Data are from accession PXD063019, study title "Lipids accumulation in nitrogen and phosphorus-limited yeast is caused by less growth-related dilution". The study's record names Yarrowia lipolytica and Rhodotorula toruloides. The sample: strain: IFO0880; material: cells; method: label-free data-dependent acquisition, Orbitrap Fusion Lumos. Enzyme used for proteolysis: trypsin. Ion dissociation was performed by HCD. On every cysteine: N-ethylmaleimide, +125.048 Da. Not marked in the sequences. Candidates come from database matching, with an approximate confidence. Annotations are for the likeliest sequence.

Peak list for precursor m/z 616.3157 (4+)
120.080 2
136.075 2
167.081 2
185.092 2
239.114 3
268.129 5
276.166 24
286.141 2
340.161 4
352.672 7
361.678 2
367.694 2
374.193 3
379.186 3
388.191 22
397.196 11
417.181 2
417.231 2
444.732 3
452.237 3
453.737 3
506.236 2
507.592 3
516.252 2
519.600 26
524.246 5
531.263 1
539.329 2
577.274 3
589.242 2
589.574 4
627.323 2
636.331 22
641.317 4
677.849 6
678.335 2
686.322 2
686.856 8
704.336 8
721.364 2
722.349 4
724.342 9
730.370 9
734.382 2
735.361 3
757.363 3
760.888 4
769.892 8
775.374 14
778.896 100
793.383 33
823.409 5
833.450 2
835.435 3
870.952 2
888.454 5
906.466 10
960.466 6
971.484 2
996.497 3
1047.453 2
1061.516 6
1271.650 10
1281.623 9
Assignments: {"276.166": "y2 +TR", "577.274": "y4 +WD", "724.342": "y5 +F", "823.409": "y6 +V", "960.466": "y7 +H", "1061.516": "y8 +T", "531.263": "y8²⁺", "1271.650": "y10 +PL", "636.331": "y10²⁺", "686.856": "y11²⁺ +T", "730.370": "y12²⁺ +S", "778.896": "y13²⁺ +P", "519.600": "y13³⁺", "835.435": "y14²⁺ +L", "870.952": "y15²⁺ +A", "239.114": "b2 +TH", "340.161": "b3 +T", "524.246": "b5 +PS", "722.349": "b7 +PT", "361.678": "b7²⁺", "793.383": "b8 +A", "397.196": "b8²⁺", "906.466": "b9 +L", "453.737": "b9²⁺", "627.323": "y10-H2O²⁺", "677.849": "y11-H2O²⁺", "678.335": "y11-NH3²⁺", "721.364": "y12-H2O²⁺", "769.892": "y13-H2O²⁺", "506.236": "b5-H2O", "704.336": "b7-H2O", "352.672": "b7-H2O²⁺", "775.374": "b8-H2O", "388.191": "b8-H2O²⁺", "888.454": "b9-H2O", "444.732": "b9-H2O²⁺", "167.081": "PS-H2O internal", "185.092": "PS internal", "268.129": "TPS-H2O internal", "286.141": "TPS internal", "120.080": "imm(F)"}
Peptide call: THTPSPTALPSTPLTHVFWDTR
Match probability: 99%
Alternatives: n/a
Modifications: none; Formula: C112H168N30O33; Theoretical neutral mass: 2461.2390 Da; Precursor error: -2.2 ppm; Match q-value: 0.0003